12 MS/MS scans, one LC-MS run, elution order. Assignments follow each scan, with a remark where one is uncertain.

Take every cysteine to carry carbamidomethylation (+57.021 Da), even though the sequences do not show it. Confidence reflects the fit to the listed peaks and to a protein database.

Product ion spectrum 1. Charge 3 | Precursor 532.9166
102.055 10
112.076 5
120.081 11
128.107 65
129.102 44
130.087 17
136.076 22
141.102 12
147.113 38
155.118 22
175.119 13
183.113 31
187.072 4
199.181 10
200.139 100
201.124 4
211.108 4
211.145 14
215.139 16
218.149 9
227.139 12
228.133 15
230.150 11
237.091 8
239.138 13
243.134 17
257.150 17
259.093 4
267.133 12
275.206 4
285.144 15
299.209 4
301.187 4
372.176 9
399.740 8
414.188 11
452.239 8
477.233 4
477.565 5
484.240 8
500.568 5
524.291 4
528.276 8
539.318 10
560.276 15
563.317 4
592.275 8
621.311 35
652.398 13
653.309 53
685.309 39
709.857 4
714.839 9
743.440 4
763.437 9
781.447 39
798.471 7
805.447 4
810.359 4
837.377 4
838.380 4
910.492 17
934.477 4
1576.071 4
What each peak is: 200.139 a2, 129.102 y1-18, 685.309 y12(2+), 147.113 y1, 130.087 y1-17, 228.133 b2, 102.055 imm(E), 218.149 y2, 592.275 y10(2+), 484.240 y8(2+), 201.124 y2-17, 211.108 b2-17
Leading candidate: NLGESEIRDAM[+31.9898]MAK 25% / NLGESEIRDAMM[+31.9898]AK 10% / none of these 65%
The fragments leave the site open.

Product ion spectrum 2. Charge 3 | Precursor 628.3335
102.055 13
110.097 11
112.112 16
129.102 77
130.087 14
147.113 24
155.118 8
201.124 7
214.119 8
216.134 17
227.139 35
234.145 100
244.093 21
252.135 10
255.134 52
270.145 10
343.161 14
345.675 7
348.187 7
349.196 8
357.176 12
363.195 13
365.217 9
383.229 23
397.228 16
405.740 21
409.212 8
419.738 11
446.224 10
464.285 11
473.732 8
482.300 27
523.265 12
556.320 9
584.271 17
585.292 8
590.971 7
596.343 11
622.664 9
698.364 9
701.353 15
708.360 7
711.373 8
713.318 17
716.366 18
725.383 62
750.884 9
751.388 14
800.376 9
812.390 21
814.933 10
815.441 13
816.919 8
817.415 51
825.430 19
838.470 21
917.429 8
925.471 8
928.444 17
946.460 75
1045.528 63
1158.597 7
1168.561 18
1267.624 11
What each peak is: 234.145 y2, 129.102 y1-18, 946.460 y8, 1045.528 y9, 725.383 b6, 255.134 b2, 817.415 y7, 227.139 a2, 482.300 b4, 147.113 y1, 383.229 b3, 838.470 b7, 244.093 int(NE), 825.430 b14(2+), 716.366 y6, 216.134 y2-18, 928.444 y8-18, 112.112 a1, 701.353 y12(2+), 343.161 int(VNE), 130.087 y1-17, 751.388 y13(2+) isotope, 363.195 b6(2+), 815.441 y14(2+) isotope, 102.055 imm(E), 357.176 int(NEI), 523.265 y9(2+), 596.343 b5, 419.738 b7(2+), 464.285 b4-18, 446.224 y4, 814.933 y14(2+), 622.664 p-17(3+), 750.884 y13(2+), 365.217 b3-18, 698.364 y6-18, 409.212 y7(2+), 473.732 y8(2+), 816.919 b14-17(2+), 214.119 int(VN), 585.292 y5-17, 708.360 b6-17
Leading candidate: [+26.0157]-IDKVNEIVETNRPDSK 85% / none of these 15%
PTMs: an acetaldehyde adduct on the N-terminus; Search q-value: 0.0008; From protein: 26S proteasome non-ATPase regulatory subunit 6 (PSMD6, Q15008); Protein positions: 347-362; Organism: Homo sapiens

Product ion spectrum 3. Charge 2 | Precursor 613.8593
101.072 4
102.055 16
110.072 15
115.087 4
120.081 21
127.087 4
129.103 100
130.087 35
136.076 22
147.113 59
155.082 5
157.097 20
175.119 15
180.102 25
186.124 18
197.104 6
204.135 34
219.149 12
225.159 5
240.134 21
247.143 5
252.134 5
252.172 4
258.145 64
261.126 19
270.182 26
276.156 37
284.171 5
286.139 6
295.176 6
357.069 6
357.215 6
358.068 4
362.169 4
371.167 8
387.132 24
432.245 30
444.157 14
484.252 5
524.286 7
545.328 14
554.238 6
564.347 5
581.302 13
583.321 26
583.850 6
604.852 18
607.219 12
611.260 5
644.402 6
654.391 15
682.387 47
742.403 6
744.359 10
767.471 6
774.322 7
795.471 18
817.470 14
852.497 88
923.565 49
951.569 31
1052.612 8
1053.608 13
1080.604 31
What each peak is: 129.103 y1-18, 852.497 b8, 258.145 y2-18, 147.113 y1, 923.565 a9, 682.387 b6, 276.156 y2, 130.087 y1-17, 1080.604 b10, 951.569 b9, 432.245 y4, 270.182 int(VLG), 583.321 b5, 157.097 int(GV), 795.471 b7, 604.852 p-18(2+), 102.055 imm(E), 654.391 a6, 545.328 y5, 371.167 b3, 1052.612 a10, 286.139 int(GVE), 644.402 y6, 357.215 y3-18, 564.347 y10(2+), 484.252 b4
Leading candidate: [+42.0106]-GRDIVVLGVEK 35% / none of these 65%

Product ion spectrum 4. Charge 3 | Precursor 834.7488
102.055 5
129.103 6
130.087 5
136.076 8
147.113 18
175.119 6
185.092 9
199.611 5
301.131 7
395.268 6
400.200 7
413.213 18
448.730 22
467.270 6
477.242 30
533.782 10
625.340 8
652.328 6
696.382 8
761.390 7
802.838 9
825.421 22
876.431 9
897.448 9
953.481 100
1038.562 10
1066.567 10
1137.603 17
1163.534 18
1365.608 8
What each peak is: 953.481 b11, 477.242 b11(2+), 825.421 b9, 448.730 b10(2+), 1163.534 y11, 413.213 b9(2+), 147.113 y1, 1137.603 b13, 1066.567 b12, 533.782 b12(2+), 1038.562 a12, 876.431 y8, 625.340 b7, 696.382 b8, 761.390 y7, 129.103 y1-18, 467.270 b5, 102.055 imm(E), 130.087 y1-17
Leading candidate: [+26.0157]-RAAAASAAEAGIATTGTEDSDDALLK 40% / none of these 60%

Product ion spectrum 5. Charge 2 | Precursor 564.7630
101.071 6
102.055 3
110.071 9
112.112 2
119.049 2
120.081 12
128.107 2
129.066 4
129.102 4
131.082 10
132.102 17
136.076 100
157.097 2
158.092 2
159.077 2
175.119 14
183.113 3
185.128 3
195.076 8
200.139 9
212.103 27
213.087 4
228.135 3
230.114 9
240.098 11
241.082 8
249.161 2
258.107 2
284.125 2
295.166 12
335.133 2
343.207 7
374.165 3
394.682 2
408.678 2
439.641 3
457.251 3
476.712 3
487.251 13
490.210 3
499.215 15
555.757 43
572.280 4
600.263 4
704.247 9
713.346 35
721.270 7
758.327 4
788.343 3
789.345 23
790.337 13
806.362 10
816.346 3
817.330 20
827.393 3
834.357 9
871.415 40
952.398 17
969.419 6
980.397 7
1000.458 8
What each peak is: 136.076 imm(Y), 555.757 p-18(2+), 871.415 y8, 713.346 y6, 817.330 b8-17, 132.102 y1, 295.166 y2, 240.098 b2-18, 131.082 int(GT-28), 806.362 a8, 704.247 b7-17, 834.357 b8, 230.114 a2, 1000.458 y9, 241.082 b2-17, 980.397 b9-17, 721.270 b7, 101.071 a1, 816.346 b8-18, 102.055 imm(E), 159.077 int(GT), 258.107 b2
Leading candidate: QEGTPEGLYL and a sodium ion in place of a proton (+21.982 Da), position not fixed by the fragments 90%
From protein: 26S proteasome regulatory subunit 4 (PSMC1, P62191); Protein positions: 431-440; Organism: Homo sapiens

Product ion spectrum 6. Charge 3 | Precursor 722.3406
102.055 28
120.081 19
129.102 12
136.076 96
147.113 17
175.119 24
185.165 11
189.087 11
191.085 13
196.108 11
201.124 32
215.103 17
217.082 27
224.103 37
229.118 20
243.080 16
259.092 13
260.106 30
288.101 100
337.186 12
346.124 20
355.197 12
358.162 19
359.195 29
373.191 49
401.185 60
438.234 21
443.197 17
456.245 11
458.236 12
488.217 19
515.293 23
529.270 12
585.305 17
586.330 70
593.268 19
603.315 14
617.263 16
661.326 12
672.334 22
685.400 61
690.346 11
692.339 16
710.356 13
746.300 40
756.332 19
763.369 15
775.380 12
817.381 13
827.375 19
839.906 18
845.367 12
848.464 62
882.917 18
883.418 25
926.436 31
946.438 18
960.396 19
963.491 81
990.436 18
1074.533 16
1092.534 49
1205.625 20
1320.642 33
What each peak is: 288.101 b2, 136.076 imm(Y), 963.491 y8, 586.330 y5, 848.464 y7, 685.400 y6, 401.185 b3, 1092.534 y9, 373.191 a3, 746.300 b6, 1320.642 y11, 201.124 int(LS), 260.106 a2, 359.195 y3, 102.055 imm(E), 217.082 int(SE), 883.418 y15(2+) isotope, 515.293 y4, 1205.625 y10, 229.118 int(EV), 346.124 int(SEE), 488.217 b4, 358.162 int(EEV), 960.396 b8, 882.917 y15(2+), 147.113 y1, 215.103 int(VD), 617.263 b5, 1074.533 y9-18, 603.315 y10(2+), 817.381 a7, 259.092 int(EE), 710.356 y12(2+), 129.102 y1-18, 845.367 b7, 189.087 int(SE-28)
Leading candidate: [+42.0106]-MNLSEEVDLEDYVARPDK 90%
PTMs: acetylation on the N-terminus; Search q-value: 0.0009; From protein: 26S proteasome regulatory subunit 6B (PSMC4, P43686); Protein positions: 352-369; Organism: Homo sapiens

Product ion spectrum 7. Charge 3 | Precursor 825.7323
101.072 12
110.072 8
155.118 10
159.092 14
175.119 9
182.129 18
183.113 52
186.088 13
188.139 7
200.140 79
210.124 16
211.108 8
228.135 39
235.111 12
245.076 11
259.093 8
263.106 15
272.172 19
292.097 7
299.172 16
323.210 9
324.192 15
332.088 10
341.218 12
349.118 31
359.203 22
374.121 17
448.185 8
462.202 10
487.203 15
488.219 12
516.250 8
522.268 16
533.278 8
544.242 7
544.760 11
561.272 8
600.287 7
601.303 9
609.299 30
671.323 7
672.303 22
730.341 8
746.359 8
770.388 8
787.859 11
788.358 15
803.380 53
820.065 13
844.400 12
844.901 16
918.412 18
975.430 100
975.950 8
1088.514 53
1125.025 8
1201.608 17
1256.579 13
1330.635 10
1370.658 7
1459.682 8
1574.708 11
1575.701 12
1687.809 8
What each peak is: 975.430 y9, 200.140 a2, 1088.514 y10, 803.380 y7, 228.135 b2, 349.118 int(GQM[+31.9898]), 609.299 y5, 672.303 b6-17, 359.203 y3, 272.172 y2, 918.412 y8, 374.121 int(DEE), 1201.608 y11, 210.124 b2-18, 844.901 y15(2+) isotope, 299.172 int(LGQ), 522.268 y4, 263.106 int(M[+31.9898]V), 324.192 b3-17, 487.203 int(IDEE), 788.358 y14(2+) isotope, 1256.579 b11-18, 820.065 p-17(3+), 186.088 int(GQ), 1575.701 y14 isotope, 844.400 y15(2+), 341.218 b3, 101.072 a1, 488.219 y9(2+), 235.111 int(M[+31.9898]V-28), 1574.708 y14, 245.076 int(DE), 787.859 y14(2+), 544.760 y10(2+), 462.202 int(LGQM[+31.9898]), 1330.635 y12, 175.119 y1, 323.210 b3-18, 601.303 y11(2+), 730.341 y13(2+), 1459.682 y13, 211.108 b2-17, 770.388 b7-18, 448.185 int(GQM[+31.9898]V), 746.359 y6, 1687.809 y15, 259.093 int(EE), 110.072 imm(H), 671.323 b6-18, 292.097 int(QM[+31.9898]), 1370.658 b12-17
Leading candidate: QVLGQM[+31.9898]VIDEELLGDGHSYSPR 85% / none of these 15%
PTMs: dioxidation on M6; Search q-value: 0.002; From protein: Proteasome subunit beta type-4 (PSMB4, P28070); Protein positions: 110-131; Organism: Homo sapiens

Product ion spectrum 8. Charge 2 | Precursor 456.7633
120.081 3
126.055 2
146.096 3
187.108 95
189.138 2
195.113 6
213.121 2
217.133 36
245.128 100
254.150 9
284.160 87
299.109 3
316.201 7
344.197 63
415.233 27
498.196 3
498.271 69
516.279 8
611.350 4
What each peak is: 245.128 b2, 187.108 y2, 284.160 y3, 498.271 b5-18, 344.197 b3, 217.133 a2, 415.233 b4, 516.279 b5, 316.201 a3, 195.113 int(PP), 611.350 b6-18, 120.081 imm(F), 146.096 a1
Leading candidate: [+26.0157]-FAVATLPPA 90%
PTMs: an acetaldehyde adduct on the N-terminus; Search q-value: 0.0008; From protein: Proteasome subunit beta type-6 (PSMB6, P28072); Protein positions: 231-239; Organism: Homo sapiens

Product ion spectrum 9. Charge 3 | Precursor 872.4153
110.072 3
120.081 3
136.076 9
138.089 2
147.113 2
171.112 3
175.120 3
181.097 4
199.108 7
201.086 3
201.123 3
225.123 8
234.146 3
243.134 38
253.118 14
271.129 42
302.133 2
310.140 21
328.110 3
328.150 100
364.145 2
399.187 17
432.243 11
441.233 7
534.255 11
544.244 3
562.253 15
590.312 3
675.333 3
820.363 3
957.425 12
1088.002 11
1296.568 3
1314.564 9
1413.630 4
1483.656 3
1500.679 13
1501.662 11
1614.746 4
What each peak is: 328.150 b3, 271.129 b2, 243.134 a2, 310.140 b3-18, 399.187 int(PTEA), 562.253 int(PTEAY), 253.118 b2-18, 1500.679 y14, 957.425 y9, 1088.002 y20(2+), 432.243 y4, 1314.564 y12, 136.076 imm(Y), 441.233 b4, 199.108 int(PT), 181.097 int(PT-18), 1413.630 y13, 820.363 y8, 1483.656 y14-17, 110.072 imm(H), 675.333 int(PTEAYI), 1296.568 y12-18, 171.112 int(LG), 590.312 y6, 201.123 int(IS), 201.086 int(EA), 234.146 y2, 147.113 y1, 302.133 int(TEA)
Leading candidate: [+42.0106]-DLGLPTEAYISVEEVHDDGTPTSK 85% / none of these 15%
PTMs: acetylation on the N-terminus; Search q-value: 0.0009; From protein: 26S proteasome non-ATPase regulatory subunit 7 (PSMD7, P51665); Protein positions: 130-153; Organism: Homo sapiens

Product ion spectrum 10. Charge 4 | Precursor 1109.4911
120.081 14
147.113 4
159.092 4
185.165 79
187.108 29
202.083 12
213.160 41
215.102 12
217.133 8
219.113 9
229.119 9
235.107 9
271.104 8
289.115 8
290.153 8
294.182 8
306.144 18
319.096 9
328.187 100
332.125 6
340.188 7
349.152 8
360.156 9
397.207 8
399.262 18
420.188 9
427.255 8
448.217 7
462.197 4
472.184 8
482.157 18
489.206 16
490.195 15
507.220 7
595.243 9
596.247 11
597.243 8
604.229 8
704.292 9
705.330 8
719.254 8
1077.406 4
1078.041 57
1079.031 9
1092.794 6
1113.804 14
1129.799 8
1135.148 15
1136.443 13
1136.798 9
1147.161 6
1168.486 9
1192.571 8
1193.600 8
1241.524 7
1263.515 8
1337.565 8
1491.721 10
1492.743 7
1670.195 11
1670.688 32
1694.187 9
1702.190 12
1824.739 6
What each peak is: 328.187 b3, 185.165 a2, 213.160 b2, 306.144 int(SFA), 399.262 a4, 1135.148 y27(3+), 120.081 imm(F), 420.188 int(NSFA), 360.156 int(PFD), 289.115 int(SNS), 294.182 y2, 349.152 int(NSF), 719.254 int(PFDEDD), 271.104 int(SNS-18), 604.229 int(PFDED), 427.255 b4, 159.092 imm(W), 147.113 y1
Leading candidate: VLDVSNSFAVPFDEDDKDDSVWFLDHDYLENM[+31.9898]YGMFK 15% / VLDVSNSFAVPFDEDDKDDSVWFLDHDYLENMYGM[+31.9898]FK 10% / VLDVSNSFAVPFDEDDKDDSVW[+31.9898]FLDHDYLENMYGMFK 5% / none of these 70%
The fragments leave the site open.

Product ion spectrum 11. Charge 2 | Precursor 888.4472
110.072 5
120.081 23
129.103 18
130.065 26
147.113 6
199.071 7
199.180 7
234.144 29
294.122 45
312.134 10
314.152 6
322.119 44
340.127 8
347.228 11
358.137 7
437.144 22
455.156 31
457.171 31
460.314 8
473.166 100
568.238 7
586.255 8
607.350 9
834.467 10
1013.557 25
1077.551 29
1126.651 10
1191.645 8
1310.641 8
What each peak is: 473.166 b3, 455.156 b3-18, 1077.551 y9, 234.144 y2, 1013.557 y9-64, 129.103 y1-18, 347.228 y3, 1126.651 y10-64, 834.467 y7, 607.350 y5, 586.255 b4, 460.314 y4, 340.127 b2-18, 358.137 b2, 568.238 b4-18, 147.113 y1
Leading candidate: [+42.0106]-EWDLLNENIM[+15.9949]LLSK 75% / none of these 25%

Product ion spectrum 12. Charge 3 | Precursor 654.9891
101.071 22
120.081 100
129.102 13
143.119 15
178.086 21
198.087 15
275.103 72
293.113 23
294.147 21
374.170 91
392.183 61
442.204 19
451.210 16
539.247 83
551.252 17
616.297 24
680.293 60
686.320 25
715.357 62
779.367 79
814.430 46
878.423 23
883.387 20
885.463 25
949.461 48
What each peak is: 120.081 imm(F), 374.170 b3-18, 539.247 b4, 779.367 y6, 275.103 b2-18, 392.183 b3, 680.293 y5, 949.461 y8, 814.430 y7-64, 885.463 y8-64, 686.320 b5, 616.297 y5-64, 293.113 b2, 878.423 y7, 101.071 imm(Q), 294.147 y2, 178.086 a1, 883.387 b7-18, 551.252 y4, 129.102 y1-18
Leading candidate: [+42.0106]-YSVFFQSLAVVEQEM[+15.9949]K 90%
PTMs: acetylation on the N-terminus and oxidation on M15; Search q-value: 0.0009; From protein: 26S proteasome non-ATPase regulatory subunit 6 (PSMD6, Q15008); Protein positions: 268-283; Organism: Homo sapiens

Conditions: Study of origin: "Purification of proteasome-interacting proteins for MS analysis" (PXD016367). Species sampled: Homo sapiens. Formaldehyde cross-linking, lysis with bortezomib, anti-FLAG agarose pull-down, 3xFLAG peptide elution, decrosslinking in LDS buffer, short SDS-PAGE, in-gel trypsin digestion, LC-MS/MS on Q Exactive. Conditions of this sample: strain: HCT116; material: cells; genotype: PSMD6-EGFP-3xFLAG knock-in (homozygous); treatment: formaldehyde cross-linking 0.2%; extract: anti-FLAG pull-down, FLAG peptide elution. Enzymatic digestion was performed using trypsin. Tandem mass spectra were obtained on Q Exactive by means of HCD fragmentation.